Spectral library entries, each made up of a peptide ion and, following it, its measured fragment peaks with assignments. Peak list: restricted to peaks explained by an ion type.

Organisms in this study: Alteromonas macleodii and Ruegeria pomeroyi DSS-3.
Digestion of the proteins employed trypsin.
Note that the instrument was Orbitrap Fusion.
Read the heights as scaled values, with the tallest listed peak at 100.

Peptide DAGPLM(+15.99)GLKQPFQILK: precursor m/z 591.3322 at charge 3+
159.076: 100 [a_2]
187.071: 48 [b_2]
226.118: 14 [internal AGP]
242.186: 5 [y_2-H2O]
244.093: 18 [b_3]
260.197: 25 [y_2]
268.165: 9 [internal GPL]
318.148: 5 [internal LM(+15.99)G]
339.203: 8 [internal AGPL]
373.186: 20 [internal QPF]
373.233: 8 [y_6++]
373.280: 8 [y_3]
486.273: 13 [internal PFQI]
510.304: 5 [y_13+++]
627.883: 7 [y_11-CH4SO++]
659.881: 8 [y_11++]
716.425: 6 [y_12++]
732.949: 8 [y_13-CH4SO++]
745.461: 43 [y_6]
761.456: 22 [y_14-CH4SO++]
764.947: 12 [y_13++]
793.461: 19 [y_14++]
856.496: 14 [y_7-NH3]
873.521: 6 [y_7]
1001.612: 8 [y_8]
1171.719: 8 [y_10]
Certainty: 99%

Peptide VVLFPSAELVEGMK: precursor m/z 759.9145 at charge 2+
157.097: 3 [internal PS-CO]
167.081: 2 [internal PS-H2O]
171.149: 43 [a_2]
185.092: 4 [internal PS]
185.165: 3 [internal VL-CO]
199.144: 100 [b_2]
213.159: 6 [internal VL]
217.133: 2 [internal FP-CO]
233.164: 16 [internal LF-CO]
238.118: 4 [internal PSA-H2O]
245.128: 2 [internal FP]
256.129: 3 [internal PSA]
261.159: 5 [internal LF]
288.118: 2 [internal SAE]
312.227: 50 [b_3]
314.173: 2 [internal AEL]
335.174: 8 [y_3]
360.227: 5 [internal VLF]
385.171: 13 [internal PSAE]
401.203: 2 [internal SAEL]
431.302: 5 [a_4]
446.206: 3 [y_4-H2O]
459.296: 3 [b_4]
464.217: 14 [y_4]
498.255: 12 [internal PSAEL]
530.770: 26 [y_10++]
563.285: 11 [y_5]
597.323: 8 [internal PSAELV]
604.304: 5 [y_11++]
658.361: 3 [y_6-H2O]
676.369: 9 [y_6]
805.416: 8 [y_7]
876.448: 9 [y_8]
963.479: 17 [y_9]
1042.523: 4 [y_10-H2O]
1060.532: 91 [y_10]
1207.601: 17 [y_11]
1320.685: 12 [y_12]
Certainty: 99%